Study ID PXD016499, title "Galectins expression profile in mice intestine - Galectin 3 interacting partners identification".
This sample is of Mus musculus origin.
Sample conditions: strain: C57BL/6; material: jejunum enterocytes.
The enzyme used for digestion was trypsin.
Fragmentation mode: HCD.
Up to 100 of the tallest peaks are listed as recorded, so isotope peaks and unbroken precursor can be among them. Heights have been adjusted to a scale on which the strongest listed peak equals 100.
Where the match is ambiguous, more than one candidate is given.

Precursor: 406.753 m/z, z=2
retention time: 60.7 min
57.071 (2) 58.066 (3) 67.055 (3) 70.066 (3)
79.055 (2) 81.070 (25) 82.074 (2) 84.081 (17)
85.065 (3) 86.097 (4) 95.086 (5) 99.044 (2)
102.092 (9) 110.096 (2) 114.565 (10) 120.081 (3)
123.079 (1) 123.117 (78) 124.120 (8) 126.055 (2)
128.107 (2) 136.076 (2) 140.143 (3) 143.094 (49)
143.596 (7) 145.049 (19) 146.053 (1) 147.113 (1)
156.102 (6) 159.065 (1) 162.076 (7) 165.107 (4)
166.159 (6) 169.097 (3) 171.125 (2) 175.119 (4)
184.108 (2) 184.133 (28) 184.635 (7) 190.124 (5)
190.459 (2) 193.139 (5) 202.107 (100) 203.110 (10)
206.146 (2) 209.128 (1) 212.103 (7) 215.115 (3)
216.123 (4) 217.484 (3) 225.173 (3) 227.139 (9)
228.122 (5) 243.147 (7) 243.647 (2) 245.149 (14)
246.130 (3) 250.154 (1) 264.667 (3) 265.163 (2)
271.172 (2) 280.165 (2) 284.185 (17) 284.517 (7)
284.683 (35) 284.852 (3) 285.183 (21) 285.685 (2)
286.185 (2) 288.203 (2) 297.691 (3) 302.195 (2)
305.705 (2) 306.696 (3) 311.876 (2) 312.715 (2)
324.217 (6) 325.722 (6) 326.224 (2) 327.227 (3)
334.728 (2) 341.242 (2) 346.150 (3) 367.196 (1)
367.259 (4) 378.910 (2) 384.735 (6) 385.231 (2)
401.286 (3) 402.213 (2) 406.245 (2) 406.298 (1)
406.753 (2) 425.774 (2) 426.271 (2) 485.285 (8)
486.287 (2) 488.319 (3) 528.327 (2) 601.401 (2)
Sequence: NPITVIR (high)
Formula: C36H65N11O10 | Explained intensity: 4% | Backbone bonds with an ion: 4 of 6 | From protein: Lysine-specific demethylase 6B (Kdm6b, Q5NCY0) | Protein positions: 1208-1214 | Precursor neutral mass: 811.491 Da
Ions assigned:
175.119 y1 +R
288.203 y2 +I
488.319 y4 +TV
601.401 y5 +I
212.103 b2 +NP
184.108 a2
406.753 prec²⁺
70.066 P immonium
86.097 L/I immonium